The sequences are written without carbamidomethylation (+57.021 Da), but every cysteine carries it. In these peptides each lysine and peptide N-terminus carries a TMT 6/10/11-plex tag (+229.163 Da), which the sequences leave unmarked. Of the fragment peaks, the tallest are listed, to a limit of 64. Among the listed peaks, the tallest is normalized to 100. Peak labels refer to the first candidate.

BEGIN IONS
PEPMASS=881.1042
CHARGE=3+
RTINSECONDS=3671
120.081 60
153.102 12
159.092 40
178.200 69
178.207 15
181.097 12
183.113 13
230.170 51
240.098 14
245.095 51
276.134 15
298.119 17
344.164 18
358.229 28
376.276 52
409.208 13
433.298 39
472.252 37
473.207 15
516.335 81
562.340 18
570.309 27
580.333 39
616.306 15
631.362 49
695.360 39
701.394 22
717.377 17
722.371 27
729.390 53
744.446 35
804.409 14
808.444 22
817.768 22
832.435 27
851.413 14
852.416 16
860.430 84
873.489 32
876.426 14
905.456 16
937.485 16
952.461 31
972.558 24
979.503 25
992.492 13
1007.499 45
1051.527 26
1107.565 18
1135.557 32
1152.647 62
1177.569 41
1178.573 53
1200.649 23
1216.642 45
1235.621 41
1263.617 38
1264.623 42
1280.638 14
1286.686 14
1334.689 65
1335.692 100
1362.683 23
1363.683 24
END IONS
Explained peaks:
mz,ion
376.276,y1
433.298,y2
562.340,y3
722.371,y4
851.413,y5
952.461,y6
1051.527,y7
358.229,b1
570.309,b3
717.377,b4
804.409,b5
905.456,b6
992.492,b7
1177.569,b9
120.081,imm(F)
159.092,imm(W)
230.170,cleaved tag
1178.573,b9 M+1
Best candidate: QPDFSTSGQWQVVTECEGK
ID confidence: confident
Order taken from the database: P2-D3, G8-Q9, W10-V12

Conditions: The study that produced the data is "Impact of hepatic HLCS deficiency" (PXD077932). Sample: Mus musculus. Recorded for this sample: run type: fraction series; material: liver; genotype: Hlcs floxed; time: 24 h fasted; tmt mix: eGFP-injected control and iCre-injected Hlcs liver knockout; fraction: 13. enzyme=trypsin. Fragmentation by HCD; spectra measured on Orbitrap Fusion Lumos.